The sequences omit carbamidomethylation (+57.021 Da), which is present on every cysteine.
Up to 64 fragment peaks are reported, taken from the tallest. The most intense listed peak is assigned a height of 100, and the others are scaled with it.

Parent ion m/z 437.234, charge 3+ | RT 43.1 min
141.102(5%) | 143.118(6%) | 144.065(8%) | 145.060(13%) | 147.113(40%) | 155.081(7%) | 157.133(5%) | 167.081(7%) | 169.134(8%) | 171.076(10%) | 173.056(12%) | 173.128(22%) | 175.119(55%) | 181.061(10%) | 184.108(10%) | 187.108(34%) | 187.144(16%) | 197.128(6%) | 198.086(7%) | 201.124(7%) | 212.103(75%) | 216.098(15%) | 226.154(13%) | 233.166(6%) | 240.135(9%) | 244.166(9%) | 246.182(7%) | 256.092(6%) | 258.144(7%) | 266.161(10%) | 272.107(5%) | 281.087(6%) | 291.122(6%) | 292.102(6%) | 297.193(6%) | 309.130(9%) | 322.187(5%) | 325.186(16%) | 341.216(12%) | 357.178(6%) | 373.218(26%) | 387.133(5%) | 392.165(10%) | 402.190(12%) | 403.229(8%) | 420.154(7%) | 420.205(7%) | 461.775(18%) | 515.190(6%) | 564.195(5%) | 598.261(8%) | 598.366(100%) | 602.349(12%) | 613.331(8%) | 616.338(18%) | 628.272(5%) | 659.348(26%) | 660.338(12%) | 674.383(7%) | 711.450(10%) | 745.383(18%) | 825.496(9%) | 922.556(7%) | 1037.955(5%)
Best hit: GDTNPNIPKPTR (confident)
Elemental formula: C55H92N18O19; Backbone bonds with an ion: 7 of 11; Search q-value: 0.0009
Assigned peaks: [(145.060, "a2"), (173.056, "b2"), (175.119, "y1"), (256.092, "b3-H2O"), (325.186, "internal-PNI"), (373.218, "y3"), (461.775, "y8 2+"), (598.366, "y5"), (711.450, "y6"), (825.496, "y7"), (922.556, "y8")]

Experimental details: Sample species: Rattus norvegicus. The sample: strain: Sprague-Dawley; material: liver; treatment: disulfiram; dose: 100 mg/kg body weight; medium: standard diet; time: 12 weeks. Digestion was done with trypsin. MS instrument: Q Exactive | fragmentation: HCD.